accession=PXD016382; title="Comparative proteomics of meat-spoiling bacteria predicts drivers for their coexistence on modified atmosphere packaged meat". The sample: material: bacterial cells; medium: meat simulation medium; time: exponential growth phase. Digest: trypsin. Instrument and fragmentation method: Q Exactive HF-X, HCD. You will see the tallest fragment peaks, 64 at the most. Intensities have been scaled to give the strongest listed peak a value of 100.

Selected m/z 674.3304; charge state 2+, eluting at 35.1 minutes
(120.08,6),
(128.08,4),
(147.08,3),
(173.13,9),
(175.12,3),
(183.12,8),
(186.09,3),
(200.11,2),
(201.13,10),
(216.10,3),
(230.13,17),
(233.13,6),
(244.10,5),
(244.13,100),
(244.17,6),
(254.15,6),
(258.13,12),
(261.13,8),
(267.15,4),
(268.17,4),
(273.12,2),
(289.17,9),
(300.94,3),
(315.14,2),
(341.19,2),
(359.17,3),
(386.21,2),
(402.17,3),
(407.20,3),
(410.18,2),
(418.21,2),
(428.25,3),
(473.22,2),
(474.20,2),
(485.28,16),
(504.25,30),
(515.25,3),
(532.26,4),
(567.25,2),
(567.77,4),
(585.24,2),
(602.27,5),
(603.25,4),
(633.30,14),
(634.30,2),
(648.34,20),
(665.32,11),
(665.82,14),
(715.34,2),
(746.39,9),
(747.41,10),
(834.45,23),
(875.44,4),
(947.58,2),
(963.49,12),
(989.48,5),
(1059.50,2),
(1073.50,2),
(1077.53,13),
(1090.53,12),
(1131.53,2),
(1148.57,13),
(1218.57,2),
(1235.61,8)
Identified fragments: none made
Sequence: unknown